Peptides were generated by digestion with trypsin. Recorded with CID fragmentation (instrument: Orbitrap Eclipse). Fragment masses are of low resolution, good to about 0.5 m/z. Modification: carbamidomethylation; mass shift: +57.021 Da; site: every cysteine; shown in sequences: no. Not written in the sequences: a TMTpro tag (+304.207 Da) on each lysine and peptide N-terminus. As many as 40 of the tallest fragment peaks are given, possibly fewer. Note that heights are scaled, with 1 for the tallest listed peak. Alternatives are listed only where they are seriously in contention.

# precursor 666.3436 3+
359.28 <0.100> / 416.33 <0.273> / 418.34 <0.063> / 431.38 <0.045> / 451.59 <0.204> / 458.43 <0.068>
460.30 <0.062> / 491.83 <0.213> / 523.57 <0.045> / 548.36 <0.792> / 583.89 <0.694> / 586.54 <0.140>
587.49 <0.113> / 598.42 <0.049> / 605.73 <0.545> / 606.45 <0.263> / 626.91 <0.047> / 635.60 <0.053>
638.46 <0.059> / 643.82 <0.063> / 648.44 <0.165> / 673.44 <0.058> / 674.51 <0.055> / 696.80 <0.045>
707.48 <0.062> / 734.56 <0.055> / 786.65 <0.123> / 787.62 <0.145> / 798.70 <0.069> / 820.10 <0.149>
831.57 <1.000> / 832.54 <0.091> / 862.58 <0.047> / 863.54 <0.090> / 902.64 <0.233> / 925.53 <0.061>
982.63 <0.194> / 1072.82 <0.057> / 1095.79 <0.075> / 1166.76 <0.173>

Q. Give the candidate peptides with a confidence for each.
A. {"ICESMGLAPFDLSPR": "99%"}

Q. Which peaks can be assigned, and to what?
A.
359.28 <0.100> y3 / 416.33 <0.273> y7(2+) / 418.34 <0.063> b1 / 431.38 <0.045> n/a / 451.59 <0.204> n/a / 458.43 <0.068> n/a
460.30 <0.062> n/a / 491.83 <0.213> n/a / 523.57 <0.045> n/a / 548.36 <0.792> b7(2+) / 583.89 <0.694> b8(2+) / 586.54 <0.140> n/a
587.49 <0.113> y5 / 598.42 <0.049> n/a / 605.73 <0.545> n/a / 606.45 <0.263> n/a / 626.91 <0.047> n/a / 635.60 <0.053> n/a
638.46 <0.059> n/a / 643.82 <0.063> n/a / 648.44 <0.165> n/a / 673.44 <0.058> n/a / 674.51 <0.055> n/a / 696.80 <0.045> n/a
707.48 <0.062> b3 / 734.56 <0.055> y6 / 786.65 <0.123> n/a / 787.62 <0.145> n/a / 798.70 <0.069> n/a / 820.10 <0.149> b12(2+)
831.57 <1.000> y7 / 832.54 <0.091> y7 iso1 / 862.58 <0.047> n/a / 863.54 <0.090> b13(2+) / 902.64 <0.233> y8 / 925.53 <0.061> b5
982.63 <0.194> b6 / 1072.82 <0.057> y10 / 1095.79 <0.075> b7 / 1166.76 <0.173> b8

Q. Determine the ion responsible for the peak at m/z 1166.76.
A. Assignment for m/z 1166.76: b8, i.e. the first 8 residues (ICESMGLA), charge 1+.

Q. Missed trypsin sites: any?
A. No missed sites.